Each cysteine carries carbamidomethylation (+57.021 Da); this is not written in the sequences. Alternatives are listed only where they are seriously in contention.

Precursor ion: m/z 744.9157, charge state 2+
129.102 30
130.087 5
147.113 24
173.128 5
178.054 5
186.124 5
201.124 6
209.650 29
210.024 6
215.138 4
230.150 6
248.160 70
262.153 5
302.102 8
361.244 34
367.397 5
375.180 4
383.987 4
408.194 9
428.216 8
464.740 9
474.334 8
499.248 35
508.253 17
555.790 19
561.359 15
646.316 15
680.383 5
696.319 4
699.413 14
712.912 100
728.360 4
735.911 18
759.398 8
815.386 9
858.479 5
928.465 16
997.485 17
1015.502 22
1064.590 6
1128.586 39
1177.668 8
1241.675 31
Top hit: M[Oxidation]ARPTGNAISIITK
P(correct): 99%
PTMs: oxidation on M1
Elemental formula: C63H113N19O20S
Precursor error: +2.6 ppm
Precursor neutral mass: 1487.817 Da
Residues whose order the peaks leave open: M1-R3, P4-A8
Fragment matches: y1 147.113, y2 248.160, y3 361.244, y4 474.334, y5 561.359, b3 375.180, b8 815.386, b8++ 408.194, b9 928.465, b9++ 464.740, b10 1015.502, b10++ 508.253, b11 1128.586, b12 1241.675, y1-H2O 129.102, y1-NH3 130.087, y2-H2O 230.150, b10-H2O 997.485, b10-H2O++ 499.248, b11-CH4SO 1064.590, b11-H2O++ 555.790, b12-CH4SO 1177.668, p-CH4SO++ 712.912, p-H2O++ 735.911, int IS-CO 173.128, int IS 201.124, int IT 215.138

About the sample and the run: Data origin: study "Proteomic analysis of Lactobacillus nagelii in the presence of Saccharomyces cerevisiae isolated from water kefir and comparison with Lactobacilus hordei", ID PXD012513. Conditions of this sample: organism: Liquorilactobacillus hordei; strain: TMW 1.1822; material: whole culture cells; treatment: none (single culture); time: 10 hour; medium: water kefir medium. Digestion of the proteins employed trypsin. Fragment spectra were generated by HCD and measured on Q Exactive HF.